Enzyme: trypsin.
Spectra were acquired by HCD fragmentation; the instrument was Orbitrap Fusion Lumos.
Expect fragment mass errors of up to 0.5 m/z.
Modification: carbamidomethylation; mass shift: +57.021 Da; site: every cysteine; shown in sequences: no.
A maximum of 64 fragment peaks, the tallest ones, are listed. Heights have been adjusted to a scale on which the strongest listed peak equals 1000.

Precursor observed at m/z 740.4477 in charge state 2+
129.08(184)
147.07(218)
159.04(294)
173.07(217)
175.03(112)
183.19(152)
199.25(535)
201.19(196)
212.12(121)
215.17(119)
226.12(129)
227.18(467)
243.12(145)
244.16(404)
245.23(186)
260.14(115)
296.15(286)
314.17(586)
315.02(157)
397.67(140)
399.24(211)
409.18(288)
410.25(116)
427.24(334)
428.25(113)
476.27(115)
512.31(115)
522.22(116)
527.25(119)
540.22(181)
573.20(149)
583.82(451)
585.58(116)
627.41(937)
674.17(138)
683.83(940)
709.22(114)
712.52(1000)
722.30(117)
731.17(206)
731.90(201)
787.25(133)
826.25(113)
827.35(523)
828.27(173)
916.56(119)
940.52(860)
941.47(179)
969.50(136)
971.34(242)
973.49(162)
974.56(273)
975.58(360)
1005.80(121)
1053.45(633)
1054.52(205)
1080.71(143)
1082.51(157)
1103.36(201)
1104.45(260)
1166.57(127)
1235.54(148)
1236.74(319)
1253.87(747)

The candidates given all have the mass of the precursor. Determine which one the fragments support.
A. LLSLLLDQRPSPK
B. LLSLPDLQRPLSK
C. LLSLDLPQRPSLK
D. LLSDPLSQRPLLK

Option A, LLSLLLDQRPSPK. Tally of matched b and y ions: 17 for A, 11 for B, 12 for C and 9 for D.

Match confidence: confident, 99%
Marked peaks:
129.08	y1-H2O
147.07	y1
199.25	a2
226.12	y2-H2O
227.18	b2
244.16	y2
296.15	b3-H2O
314.17	b3
399.24	a4
427.24	b4
428.25	y4
512.31	a5
583.82	y10++
627.41	y11++
683.83	y12++
712.52	y6
827.35	y7
828.27	y7 iso1
940.52	y8
941.47	y8 iso1
1053.45	y9
1054.52	y9 iso1
1166.57	y10
1236.74	b11
1253.87	y11